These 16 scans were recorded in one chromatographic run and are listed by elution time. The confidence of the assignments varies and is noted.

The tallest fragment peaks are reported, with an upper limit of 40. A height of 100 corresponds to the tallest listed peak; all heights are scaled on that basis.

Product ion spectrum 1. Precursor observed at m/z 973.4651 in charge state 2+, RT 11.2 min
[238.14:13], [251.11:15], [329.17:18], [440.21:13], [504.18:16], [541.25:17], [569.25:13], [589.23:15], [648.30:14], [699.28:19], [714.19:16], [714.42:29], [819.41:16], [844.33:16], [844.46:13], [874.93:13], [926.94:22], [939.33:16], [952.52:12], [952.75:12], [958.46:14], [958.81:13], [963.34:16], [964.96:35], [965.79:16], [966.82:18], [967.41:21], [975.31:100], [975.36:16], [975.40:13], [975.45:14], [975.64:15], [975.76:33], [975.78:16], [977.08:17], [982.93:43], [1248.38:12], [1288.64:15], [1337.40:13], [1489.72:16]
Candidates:
- AEKEEAQSETEAQVLQR, low
Neutral mass: 1944.916 Da
Interpreted peaks:
964.96	parent-NH3²⁺
714.42	y6
1288.64	y11
440.21	b4-H2O
569.25	b5-H2O

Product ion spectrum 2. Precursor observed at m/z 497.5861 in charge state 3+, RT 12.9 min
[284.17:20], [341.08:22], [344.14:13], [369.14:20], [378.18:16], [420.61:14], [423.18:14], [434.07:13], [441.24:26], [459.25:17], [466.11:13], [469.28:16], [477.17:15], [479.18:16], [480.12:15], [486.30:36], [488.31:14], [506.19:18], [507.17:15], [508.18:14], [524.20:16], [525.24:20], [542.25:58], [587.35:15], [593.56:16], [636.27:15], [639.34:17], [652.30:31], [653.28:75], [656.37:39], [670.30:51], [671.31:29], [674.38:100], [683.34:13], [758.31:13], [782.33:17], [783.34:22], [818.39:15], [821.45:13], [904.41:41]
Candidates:
- KPLFTSFQEEHK, high
Chemical formula: C69H103N17O20
Calculated monoisotopic mass: 1489.7565 Da
Matched intensity: 53%
Bonds covered: 6 of 11
Neutral mass: 1489.736 Da
Interpreted peaks:
674.38	b6
653.28	y5-NH3
542.25	y4
670.30	y5
904.41	y7
656.37	b6-H2O
486.30	b4
652.30	y5-H2O
284.17	y2
459.25	int(PLFT)
469.28	b4-NH3
587.35	b5
821.45	b7

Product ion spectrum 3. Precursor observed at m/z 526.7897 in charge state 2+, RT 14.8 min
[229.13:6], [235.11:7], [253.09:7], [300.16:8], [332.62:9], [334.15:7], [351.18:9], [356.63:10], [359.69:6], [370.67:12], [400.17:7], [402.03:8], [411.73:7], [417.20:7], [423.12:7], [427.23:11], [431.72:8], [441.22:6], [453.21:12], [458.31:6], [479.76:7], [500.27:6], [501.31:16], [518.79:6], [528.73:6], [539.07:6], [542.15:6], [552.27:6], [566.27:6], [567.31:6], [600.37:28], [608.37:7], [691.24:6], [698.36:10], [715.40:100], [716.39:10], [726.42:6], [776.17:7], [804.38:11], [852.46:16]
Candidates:
- SIHDVIAAAR, fairly high
Chemical formula: C45H77N15O14
Calculated monoisotopic mass: 1051.5774 Da
Matched intensity: 46%
Bonds covered: 4 of 9
Neutral mass: 1051.565 Da
Interpreted peaks:
715.40	y7
600.37	y6
501.31	y5
852.46	y8
453.21	b4
300.16	y3-NH3
229.13	y2-NH3
359.69	b7-H2O²⁺
552.27	b5

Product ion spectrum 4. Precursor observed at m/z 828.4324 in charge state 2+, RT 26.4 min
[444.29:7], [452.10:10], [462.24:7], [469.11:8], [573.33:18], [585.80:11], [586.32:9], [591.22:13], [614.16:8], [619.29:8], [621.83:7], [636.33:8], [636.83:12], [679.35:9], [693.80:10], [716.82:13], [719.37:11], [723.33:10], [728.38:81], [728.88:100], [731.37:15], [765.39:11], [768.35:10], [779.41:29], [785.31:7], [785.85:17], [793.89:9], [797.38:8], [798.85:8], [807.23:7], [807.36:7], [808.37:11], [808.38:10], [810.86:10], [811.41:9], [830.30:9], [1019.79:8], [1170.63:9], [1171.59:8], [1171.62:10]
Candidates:
- VTPSTPYSLHEVAVR, fairly high
Chemical formula: C74H118N20O23
Calculated monoisotopic mass: 1654.8679 Da
Matched intensity: 43%
Bonds covered: 5 of 14
Neutral mass: 1654.850 Da
Interpreted peaks:
728.88	y13²⁺ M+1
728.38	y13²⁺
573.33	y5
585.80	y10²⁺
719.37	y13-H2O²⁺
1170.63	y10
636.33	y11²⁺
444.29	y4

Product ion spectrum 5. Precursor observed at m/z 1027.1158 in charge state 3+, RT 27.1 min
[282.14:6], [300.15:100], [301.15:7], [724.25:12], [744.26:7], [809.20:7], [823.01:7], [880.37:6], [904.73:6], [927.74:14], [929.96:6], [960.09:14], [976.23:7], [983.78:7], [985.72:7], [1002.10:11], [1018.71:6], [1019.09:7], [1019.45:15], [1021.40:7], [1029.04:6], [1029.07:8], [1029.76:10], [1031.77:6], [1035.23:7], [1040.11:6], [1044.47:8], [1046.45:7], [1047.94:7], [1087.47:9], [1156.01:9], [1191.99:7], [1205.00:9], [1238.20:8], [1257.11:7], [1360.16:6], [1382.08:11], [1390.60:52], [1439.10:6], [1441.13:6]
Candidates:
- SLIEQEAAYEPTHHESSQPSAC[Carbamidomethyl]QAGAPPS, low
Neutral mass: 3078.326 Da
Interpreted peaks:
300.15	y3
1390.60	b26²⁺
1019.45	b18²⁺
1382.08	b26-NH3²⁺
282.14	y3-H2O

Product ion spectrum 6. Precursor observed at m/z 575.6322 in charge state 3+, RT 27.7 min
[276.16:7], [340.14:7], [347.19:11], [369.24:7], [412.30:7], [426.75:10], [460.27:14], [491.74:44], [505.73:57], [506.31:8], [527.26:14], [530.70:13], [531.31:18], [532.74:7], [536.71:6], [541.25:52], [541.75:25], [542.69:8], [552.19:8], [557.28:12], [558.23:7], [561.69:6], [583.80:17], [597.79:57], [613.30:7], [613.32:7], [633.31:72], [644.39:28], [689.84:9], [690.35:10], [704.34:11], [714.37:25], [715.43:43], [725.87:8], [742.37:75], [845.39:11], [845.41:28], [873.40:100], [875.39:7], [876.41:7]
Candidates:
- VLRDEEMHALALAEK, medium
- VLRDEEMHALAIAEK, very low
Neutral mass: 1723.875 Da
Interpreted peaks, taking the likeliest candidate:
873.40	b7
742.37	b6
633.31	b11²⁺
505.73	b8²⁺
597.79	b10²⁺
541.25	b9²⁺
715.43	y7
845.41	a7
644.39	y6
714.37	a6
531.31	y5
460.27	y4
347.19	y3
426.75	y8²⁺
613.32	b5
340.14	int(MHA)
276.16	y2
532.74	b9-NH3²⁺

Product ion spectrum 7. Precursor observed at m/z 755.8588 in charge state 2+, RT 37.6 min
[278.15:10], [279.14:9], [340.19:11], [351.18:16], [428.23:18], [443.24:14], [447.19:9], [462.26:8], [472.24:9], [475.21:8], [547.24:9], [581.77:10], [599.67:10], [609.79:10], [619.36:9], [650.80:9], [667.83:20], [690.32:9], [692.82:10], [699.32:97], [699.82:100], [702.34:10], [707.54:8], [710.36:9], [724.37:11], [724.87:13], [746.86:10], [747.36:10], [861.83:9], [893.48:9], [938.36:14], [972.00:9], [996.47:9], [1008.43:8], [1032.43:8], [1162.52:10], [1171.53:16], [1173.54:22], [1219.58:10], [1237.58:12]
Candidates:
- IPETFNM[Oxidation]AEIMAK, fairly high
Chemical formula: C66H107N15O21S2
Calculated monoisotopic mass: 1509.7207 Da
Matched intensity: 50%
Bonds covered: 6 of 12
Neutral mass: 1509.703 Da
Interpreted peaks:
699.82	y12²⁺ M+1
699.32	y12²⁺
1171.53	y10
340.19	b3
1162.52	b10
747.36	parent-NH3²⁺
746.86	parent-H2O²⁺
702.34	b6
650.80	y11²⁺
690.32	y12-H2O²⁺
462.26	y4
475.21	int(PETF)
1032.43	b9-NH3

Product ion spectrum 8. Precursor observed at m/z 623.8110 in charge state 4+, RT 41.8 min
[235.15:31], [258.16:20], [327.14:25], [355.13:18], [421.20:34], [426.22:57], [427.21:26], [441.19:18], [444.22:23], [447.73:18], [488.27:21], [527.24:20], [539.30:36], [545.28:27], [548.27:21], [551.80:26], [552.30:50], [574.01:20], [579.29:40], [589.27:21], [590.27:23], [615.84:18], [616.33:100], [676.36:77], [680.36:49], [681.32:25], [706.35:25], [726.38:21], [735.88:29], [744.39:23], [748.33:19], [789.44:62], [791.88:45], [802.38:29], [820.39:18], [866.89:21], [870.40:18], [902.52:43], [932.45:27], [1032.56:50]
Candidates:
- YVGTWVNGQQEGAAELIHLNHR, high
Chemical formula: C110H166N34O33
Calculated monoisotopic mass: 2491.2357 Da
Matched intensity: 45%
Bonds covered: 12 of 21
Neutral mass: 2491.215 Da
Interpreted peaks:
676.36	y5
789.44	y6
426.22	y3
680.36	y12²⁺
902.52	y7
539.30	y4
421.20	b4
235.15	a2
802.38	b7-H2O
735.88	y13-NH3²⁺
551.80	y9²⁺
706.35	b6
744.39	y13²⁺
589.27	b5-H2O
615.84	y11²⁺
820.39	b7

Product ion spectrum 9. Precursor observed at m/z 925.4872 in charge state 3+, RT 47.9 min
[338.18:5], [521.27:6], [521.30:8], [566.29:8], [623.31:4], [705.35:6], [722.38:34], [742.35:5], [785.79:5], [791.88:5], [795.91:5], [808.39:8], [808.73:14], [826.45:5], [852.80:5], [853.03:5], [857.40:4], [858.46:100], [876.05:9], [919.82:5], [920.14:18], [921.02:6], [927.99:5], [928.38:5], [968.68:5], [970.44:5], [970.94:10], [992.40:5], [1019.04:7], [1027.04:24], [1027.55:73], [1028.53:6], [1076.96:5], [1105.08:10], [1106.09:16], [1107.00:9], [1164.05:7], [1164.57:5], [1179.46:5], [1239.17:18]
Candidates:
- SNPPGLGVPPPQTLQLHSVTHVIEEK, low
Neutral mass: 2773.440 Da
Interpreted peaks:
858.46	b17-H2O²⁺
722.38	b8
1027.04	y18²⁺
1105.08	y20²⁺
521.30	int(PPGLGV)
566.29	b6
521.27	y9²⁺
705.35	b8-NH3
338.18	int(LHS)
919.82	parent-NH3³⁺
623.31	b7

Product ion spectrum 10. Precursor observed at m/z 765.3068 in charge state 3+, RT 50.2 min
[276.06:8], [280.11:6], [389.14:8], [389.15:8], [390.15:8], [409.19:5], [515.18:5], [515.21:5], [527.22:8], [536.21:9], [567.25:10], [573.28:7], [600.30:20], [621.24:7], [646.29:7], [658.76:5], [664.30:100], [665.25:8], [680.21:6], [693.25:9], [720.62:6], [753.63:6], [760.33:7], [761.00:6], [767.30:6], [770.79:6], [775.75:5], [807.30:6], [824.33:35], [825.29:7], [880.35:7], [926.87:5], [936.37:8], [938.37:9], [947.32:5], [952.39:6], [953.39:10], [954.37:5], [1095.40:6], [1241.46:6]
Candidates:
- DC[Carbamidomethyl]IFC[Carbamidomethyl]ELTDSTQC[Carbamidomethyl]PGTSM[Oxidation]R, high
Chemical formula: C90H144N26O36S4
Calculated monoisotopic mass: 2292.9119 Da
Matched intensity: 58%
Bonds covered: 11 of 18
Neutral mass: 2292.899 Da
Interpreted peaks:
664.30	y6
824.33	y7
567.25	y5
953.39	y16²⁺
938.37	b7
536.21	b4
276.06	b2
389.15	b3
527.22	y9²⁺
825.29	b6
646.29	y6-H2O
807.30	y7-NH3
952.39	y8
1241.46	b10
409.19	y3

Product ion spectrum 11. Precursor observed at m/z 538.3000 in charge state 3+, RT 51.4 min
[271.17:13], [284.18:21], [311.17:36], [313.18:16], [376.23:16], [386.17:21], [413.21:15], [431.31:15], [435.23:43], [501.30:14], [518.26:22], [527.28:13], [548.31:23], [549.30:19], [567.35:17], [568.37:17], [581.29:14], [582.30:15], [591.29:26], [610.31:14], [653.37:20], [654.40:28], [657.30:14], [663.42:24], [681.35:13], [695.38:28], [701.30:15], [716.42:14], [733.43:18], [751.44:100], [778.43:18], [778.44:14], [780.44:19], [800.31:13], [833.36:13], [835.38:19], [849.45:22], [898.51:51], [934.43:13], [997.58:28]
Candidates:
- TSQSLVVFPSHLLGK, fairly high
Chemical formula: C74H121N19O21
Calculated monoisotopic mass: 1611.8984 Da
Matched intensity: 32%
Bonds covered: 5 of 14
Neutral mass: 1611.878 Da
Interpreted peaks:
751.44	y7
898.51	y8
654.40	y6
997.58	y9
284.18	y5²⁺
386.17	b4-H2O
733.43	y7-H2O
376.23	y7²⁺

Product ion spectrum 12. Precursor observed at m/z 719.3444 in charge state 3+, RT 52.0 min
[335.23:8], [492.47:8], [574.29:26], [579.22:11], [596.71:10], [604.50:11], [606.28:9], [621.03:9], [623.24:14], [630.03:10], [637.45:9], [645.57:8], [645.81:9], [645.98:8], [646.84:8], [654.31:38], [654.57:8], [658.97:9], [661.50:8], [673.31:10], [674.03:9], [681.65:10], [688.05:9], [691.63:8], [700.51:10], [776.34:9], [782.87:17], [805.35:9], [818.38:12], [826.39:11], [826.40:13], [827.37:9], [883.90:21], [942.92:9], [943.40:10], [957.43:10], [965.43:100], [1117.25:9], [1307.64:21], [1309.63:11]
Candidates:
- LIYDSAWPHEEQLPGSWK, fairly high
Chemical formula: C101H142N24O29
Calculated monoisotopic mass: 2155.0375 Da
Matched intensity: 45%
Bonds covered: 7 of 17
Neutral mass: 2155.011 Da
Interpreted peaks:
965.43	y16²⁺
654.31	y11²⁺
574.29	y5
883.90	y15²⁺
1307.64	y11
782.87	y13²⁺
826.39	y14²⁺
681.65	y17³⁺

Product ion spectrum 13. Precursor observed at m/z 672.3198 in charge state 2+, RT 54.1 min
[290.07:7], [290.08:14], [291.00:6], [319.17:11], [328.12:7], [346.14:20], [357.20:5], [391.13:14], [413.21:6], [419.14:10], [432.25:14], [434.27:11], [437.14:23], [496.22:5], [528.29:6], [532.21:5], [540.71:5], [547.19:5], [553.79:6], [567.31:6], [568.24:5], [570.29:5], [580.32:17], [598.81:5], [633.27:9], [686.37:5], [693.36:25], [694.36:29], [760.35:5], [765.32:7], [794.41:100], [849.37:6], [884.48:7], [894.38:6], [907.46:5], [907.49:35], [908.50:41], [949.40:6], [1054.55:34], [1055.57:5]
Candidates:
- EC[Carbamidomethyl]FITNFISGR, high
Chemical formula: C59H90N16O18S
Calculated monoisotopic mass: 1342.6340 Da
Matched intensity: 54%
Bonds covered: 7 of 10
Neutral mass: 1342.625 Da
Interpreted peaks:
794.41	y7
907.49	y8
1054.55	y9
693.36	y6
437.14	b3
432.25	y4
290.08	b2
319.17	y3
419.14	b3-H2O
633.27	b5-H2O
765.32	b6
894.38	b7-H2O
532.21	b4-H2O

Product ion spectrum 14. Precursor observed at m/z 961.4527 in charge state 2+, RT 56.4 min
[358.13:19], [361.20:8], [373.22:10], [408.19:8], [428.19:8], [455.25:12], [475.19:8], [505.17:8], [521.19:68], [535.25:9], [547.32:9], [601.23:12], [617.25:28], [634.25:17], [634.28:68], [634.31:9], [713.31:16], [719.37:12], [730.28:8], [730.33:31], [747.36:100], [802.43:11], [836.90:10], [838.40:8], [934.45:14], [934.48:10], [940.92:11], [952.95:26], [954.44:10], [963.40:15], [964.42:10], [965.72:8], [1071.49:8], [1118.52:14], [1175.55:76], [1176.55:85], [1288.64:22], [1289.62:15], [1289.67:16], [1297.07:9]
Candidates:
- NNEYLLPESVDLEC[Carbamidomethyl]VK, fairly high
Chemical formula: C83H132N20O30S
Calculated monoisotopic mass: 1920.9139 Da
Matched intensity: 65%
Bonds covered: 5 of 15
Neutral mass: 1920.891 Da
Interpreted peaks:
747.36	b6
1176.55	y10 M+1
1175.55	y10
634.28	b5
521.19	b4
730.33	b6-NH3
617.25	b5-NH3
952.95	parent-NH3²⁺
1288.64	y11
358.13	b3
719.37	a6
535.25	y4
838.40	y14-H2O²⁺

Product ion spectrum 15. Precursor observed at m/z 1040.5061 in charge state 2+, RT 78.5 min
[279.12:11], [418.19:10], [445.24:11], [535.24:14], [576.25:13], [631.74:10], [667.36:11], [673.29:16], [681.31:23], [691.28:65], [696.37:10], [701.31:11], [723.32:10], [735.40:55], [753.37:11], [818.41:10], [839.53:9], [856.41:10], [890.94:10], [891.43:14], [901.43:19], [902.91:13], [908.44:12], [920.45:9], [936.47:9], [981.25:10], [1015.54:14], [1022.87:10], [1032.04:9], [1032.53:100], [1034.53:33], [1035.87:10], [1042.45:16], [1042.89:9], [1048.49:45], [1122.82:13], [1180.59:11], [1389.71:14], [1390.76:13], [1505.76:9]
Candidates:
- GELFEDPLFPAEPSSLGFK, fairly high
Chemical formula: C98H142N20O30
Calculated monoisotopic mass: 2079.0201 Da
Matched intensity: 43%
Bonds covered: 5 of 18
Neutral mass: 2078.998 Da
Interpreted peaks:
1032.53	y10
691.28	b6
735.40	y7
1048.49	b9
901.43	b8
1389.71	y13
890.94	y16²⁺

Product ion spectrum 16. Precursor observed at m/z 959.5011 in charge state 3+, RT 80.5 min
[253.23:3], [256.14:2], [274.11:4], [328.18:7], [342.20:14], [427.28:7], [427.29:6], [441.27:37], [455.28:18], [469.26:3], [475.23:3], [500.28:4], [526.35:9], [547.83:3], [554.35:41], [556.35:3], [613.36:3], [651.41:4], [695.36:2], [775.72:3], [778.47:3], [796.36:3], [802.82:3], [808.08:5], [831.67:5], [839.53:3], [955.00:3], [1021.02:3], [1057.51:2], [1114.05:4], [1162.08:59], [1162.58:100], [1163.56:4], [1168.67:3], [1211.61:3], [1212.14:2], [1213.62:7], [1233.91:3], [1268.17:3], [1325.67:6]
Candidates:
- IIDLVPWDDGSTHVYASPAILLPVER, fairly high
Chemical formula: C133H206N32O39
Calculated monoisotopic mass: 2875.5120 Da
Matched intensity: 78%
Bonds covered: 10 of 25
Neutral mass: 2875.481 Da
Interpreted peaks:
1162.58	y21²⁺ M+1
1162.08	y21²⁺
554.35	b5
441.27	int(IDLV)
455.28	b4
342.20	b3
526.35	a5
427.29	a4
1325.67	y24²⁺
651.41	b6
500.28	y4
613.36	y5
1268.17	y23²⁺
839.53	y7
547.83	y10²⁺
1211.61	b11

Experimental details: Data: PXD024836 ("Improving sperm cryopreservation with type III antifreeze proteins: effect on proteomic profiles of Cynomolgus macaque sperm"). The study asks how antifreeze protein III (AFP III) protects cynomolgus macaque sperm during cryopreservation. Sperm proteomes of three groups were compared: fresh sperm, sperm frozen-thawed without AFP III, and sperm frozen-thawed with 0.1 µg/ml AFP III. Sample details: organism: Macaca fascicularis; material: sperm. Digest: trypsin. What were the spectra measured on? timsTOF Pro.